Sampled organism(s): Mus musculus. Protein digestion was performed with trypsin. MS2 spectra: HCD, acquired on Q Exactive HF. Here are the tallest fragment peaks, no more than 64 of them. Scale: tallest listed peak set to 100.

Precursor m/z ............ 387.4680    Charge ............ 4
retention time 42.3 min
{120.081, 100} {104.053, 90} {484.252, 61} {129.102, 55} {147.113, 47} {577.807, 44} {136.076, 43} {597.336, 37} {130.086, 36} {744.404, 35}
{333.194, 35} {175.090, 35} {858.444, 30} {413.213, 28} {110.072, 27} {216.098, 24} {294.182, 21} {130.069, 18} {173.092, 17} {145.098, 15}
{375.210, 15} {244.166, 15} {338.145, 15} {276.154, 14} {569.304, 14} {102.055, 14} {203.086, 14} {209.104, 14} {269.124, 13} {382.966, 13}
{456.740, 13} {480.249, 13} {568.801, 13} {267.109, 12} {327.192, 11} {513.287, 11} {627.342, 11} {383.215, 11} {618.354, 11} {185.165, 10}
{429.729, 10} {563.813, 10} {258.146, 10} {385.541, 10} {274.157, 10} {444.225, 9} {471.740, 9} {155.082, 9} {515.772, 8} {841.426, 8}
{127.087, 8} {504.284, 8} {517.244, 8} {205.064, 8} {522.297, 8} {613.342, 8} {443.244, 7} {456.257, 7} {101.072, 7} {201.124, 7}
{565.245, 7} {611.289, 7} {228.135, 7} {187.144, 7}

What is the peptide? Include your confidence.
ERIGHRYIEVFK, almost certain

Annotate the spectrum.
147.113 y1; 294.182 y2; 522.297 y4; 456.257 b4; 375.210 b6 2+; 456.740 b7 2+; 513.287 b8 2+; 577.807 b9 2+; 385.541 b9 3+; 627.342 b10 2+; 129.102 y1-H2O; 130.086 y1-NH3; 504.284 y4-H2O; 618.354 y5-NH3; 269.124 b2-NH3; 568.801 b9-H2O 2+; 102.055 a1; 382.966 prec-H2O 4+; 383.215 prec-NH3 4+; 110.072 immonium H; 120.081 immonium F; 136.076 immonium Y; 569.304 b9-H2O 2+ 13C

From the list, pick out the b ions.
b4, b6, b7, b8, b9 and b10.

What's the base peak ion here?
m/z: 120.081 | Ion: immonium F | Description: the immonium ion of phenylalanine